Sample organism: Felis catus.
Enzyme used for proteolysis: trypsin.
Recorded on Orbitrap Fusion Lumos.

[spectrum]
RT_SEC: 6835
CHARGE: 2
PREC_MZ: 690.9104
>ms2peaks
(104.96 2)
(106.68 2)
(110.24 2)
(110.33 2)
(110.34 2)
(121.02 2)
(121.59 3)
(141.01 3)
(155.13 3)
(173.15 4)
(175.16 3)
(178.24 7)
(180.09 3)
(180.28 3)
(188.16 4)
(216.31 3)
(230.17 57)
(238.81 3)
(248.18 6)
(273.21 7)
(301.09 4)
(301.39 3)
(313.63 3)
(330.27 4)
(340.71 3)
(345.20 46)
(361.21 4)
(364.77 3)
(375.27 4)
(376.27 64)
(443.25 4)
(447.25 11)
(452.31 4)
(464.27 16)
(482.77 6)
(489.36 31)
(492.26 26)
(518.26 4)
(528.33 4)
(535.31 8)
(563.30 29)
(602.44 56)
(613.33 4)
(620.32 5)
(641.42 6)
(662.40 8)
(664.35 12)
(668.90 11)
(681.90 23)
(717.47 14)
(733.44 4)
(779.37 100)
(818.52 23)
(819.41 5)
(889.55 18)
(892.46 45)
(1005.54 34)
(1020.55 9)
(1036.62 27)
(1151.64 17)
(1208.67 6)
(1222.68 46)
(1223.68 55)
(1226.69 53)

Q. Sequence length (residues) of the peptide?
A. It has 8 residues.

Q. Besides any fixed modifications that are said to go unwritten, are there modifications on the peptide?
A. Yes (a TMT 6/10/11-plex tag on the N-terminus and a TMT 6/10/11-plex tag on K8).

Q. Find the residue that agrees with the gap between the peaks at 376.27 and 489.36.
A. Difference 113.09, in line with leucine or isoleucine (L/I) (residue mass 113.08).

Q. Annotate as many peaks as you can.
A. {"y1": 376.27, "y2": 489.36, "y3": 602.44, "y4": 717.47, "y5": 818.52, "y6": 889.55, "y7": 1036.62, "b1": 345.20, "b2": 492.26, "b3": 563.30, "b4": 664.35, "b5": 779.37, "b6": 892.46, "b7": 1005.54, "a2": 464.27, "a3": 535.31, "prec-H2O++": 681.90, "internal TDII": 443.25, "cleaved tag": 230.17}

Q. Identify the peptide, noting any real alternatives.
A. {"[+229.1629]-DFATDIIK[+229.1629]": 0.99}
Probable co-eluting peptide: [+229.1629]-AQVIHDAFNLASAQK[+229.1629] [z=3] - b3 528.33, b4 641.42, y4 662.40, y5 733.44